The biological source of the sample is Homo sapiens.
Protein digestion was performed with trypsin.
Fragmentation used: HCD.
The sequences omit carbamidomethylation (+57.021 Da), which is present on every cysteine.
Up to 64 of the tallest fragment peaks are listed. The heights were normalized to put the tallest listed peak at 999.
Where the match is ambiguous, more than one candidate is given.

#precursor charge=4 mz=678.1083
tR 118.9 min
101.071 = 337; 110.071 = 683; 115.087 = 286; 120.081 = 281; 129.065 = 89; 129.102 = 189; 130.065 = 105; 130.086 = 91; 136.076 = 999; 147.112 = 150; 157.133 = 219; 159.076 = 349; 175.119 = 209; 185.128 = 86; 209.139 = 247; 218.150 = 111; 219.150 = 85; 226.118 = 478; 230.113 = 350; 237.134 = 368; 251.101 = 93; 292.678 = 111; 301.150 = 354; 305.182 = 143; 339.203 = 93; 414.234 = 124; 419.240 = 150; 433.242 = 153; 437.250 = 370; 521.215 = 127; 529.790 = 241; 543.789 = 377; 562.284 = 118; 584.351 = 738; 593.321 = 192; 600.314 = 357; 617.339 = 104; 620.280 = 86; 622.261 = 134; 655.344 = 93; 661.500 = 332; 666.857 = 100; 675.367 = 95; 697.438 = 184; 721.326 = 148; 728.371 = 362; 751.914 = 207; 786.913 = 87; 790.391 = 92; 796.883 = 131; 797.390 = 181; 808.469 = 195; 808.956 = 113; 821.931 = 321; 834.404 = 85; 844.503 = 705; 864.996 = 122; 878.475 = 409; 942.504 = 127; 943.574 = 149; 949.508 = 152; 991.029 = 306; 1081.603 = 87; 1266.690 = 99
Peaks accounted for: y1 +K (147.112); y2 +A (218.150); y3 +S (305.182); y5 +GA (433.242); y6 +E (562.284); y7 +I (675.367); y8 +D (790.391); y15^2 (821.931); y16^2 +L (878.475); y17^2 +Q (942.504); y18^2 +P (991.029); b2 +HV (237.134); b4 +SL (437.250); b5 +Y (600.314); b6 +Q (728.371); y1-H2O (129.102); y1-NH3 (130.086); b4-H2O (419.240); a2 (209.139); internal-ASA (230.113); internal-PQL (339.203); internal-QLAT (414.234); Q immonium (101.071); H immonium (110.071); Y immonium (136.076)
Peptide: HVSLYQPQLATRPWIQDIEGASAK isolated at M+1 [fairly confident]
Modifications: none
Molecular formula: C122H190N34O36
Calculated monoisotopic mass: 2707.4082 Da
Intensity explained: 46%
Backbone bonds with an ion: 14 of 23
Protein's organism: Homo sapiens
Order taken from the database: H1-V2, S3-L4, A10-Q16, G20-A21